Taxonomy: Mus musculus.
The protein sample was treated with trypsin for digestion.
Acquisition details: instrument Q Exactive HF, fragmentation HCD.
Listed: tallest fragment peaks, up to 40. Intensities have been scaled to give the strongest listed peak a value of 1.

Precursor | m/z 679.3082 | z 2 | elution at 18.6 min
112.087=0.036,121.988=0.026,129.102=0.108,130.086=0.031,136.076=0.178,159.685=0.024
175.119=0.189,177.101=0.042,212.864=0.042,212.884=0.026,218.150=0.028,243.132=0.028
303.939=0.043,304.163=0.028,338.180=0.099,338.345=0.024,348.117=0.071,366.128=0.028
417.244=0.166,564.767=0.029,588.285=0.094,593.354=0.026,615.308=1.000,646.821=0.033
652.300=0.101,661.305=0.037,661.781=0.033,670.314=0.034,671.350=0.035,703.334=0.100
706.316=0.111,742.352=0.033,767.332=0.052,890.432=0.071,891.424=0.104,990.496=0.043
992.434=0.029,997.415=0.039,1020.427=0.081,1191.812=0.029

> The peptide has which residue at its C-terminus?
It is arginine (R).

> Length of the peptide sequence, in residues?
The peptide has 11 residues.

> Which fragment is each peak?
imm(R-NH3) (112.087); imm(Y) (136.076); y1 (175.119); a2 (177.101); y2 (338.180); y5 (652.300); prec-H2O(2+) (670.314); b6 (706.316); y6 (767.332); a9 (992.434); y8 (997.415); b9 (1020.427)

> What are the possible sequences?
GFRTEDQGEYR, probability 99%

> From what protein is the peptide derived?
Obscurin (Obscn, A2AAJ9), residues 5632 to 5642.